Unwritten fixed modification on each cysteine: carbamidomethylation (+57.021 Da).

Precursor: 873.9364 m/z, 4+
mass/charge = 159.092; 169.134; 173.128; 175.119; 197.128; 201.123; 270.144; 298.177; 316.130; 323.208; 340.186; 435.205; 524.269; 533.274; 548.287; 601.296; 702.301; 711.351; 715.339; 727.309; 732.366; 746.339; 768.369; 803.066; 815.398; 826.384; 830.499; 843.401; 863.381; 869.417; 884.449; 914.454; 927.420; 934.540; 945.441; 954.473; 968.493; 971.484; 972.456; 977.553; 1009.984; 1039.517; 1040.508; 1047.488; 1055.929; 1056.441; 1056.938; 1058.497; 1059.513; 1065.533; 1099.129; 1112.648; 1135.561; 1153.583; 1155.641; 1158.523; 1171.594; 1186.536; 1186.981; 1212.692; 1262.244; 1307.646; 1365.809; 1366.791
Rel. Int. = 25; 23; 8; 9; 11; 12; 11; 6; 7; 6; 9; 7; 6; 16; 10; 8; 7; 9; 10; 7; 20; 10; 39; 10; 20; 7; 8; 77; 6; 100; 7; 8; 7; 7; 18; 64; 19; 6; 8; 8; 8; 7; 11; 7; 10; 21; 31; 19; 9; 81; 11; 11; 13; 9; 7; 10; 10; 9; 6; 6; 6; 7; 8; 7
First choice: VTSVGEDWAILVWEPPKYDGGQPVTGYLMER (prob. 90%)
Mods: none
Chemical formula: C160H238N38O48S
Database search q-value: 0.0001
Taxon: Mus musculus
Observed mass: 3491.716 Da
Residues whose order the peaks leave open: V1-T2, S3-A9, V12-E14, P15-D19, G20-Q22, M29-E30
Assigned peaks:
Imm-W 159.092
internal PV-CO 169.134
a2 173.128
y1 175.119
internal PV 197.128
b2 201.123
b3-H2O 270.144
internal PVT 298.177
internal WE 316.130
internal PPK 323.208
y3 435.205
y9-H2O 2+ 524.269
y9 2+ 533.274
y4 548.287
internal PPKYD 601.296
y5 711.351
y6 768.369
y7 869.417
b9-H2O 927.420
b9 945.441
y17 2+ 954.473
y8 968.493
y18-H2O 2+ 1009.984
b10-H2O 1040.508
b10 1058.497
y9 1065.533
b11-H2O 1153.583
b11 1171.594
y12 1307.646

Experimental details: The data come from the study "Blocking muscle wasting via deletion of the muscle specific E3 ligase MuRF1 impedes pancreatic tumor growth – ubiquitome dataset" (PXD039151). Species sampled: Mus musculus. Cleaved with trypsin. Instrument: Orbitrap Fusion Lumos, HCD.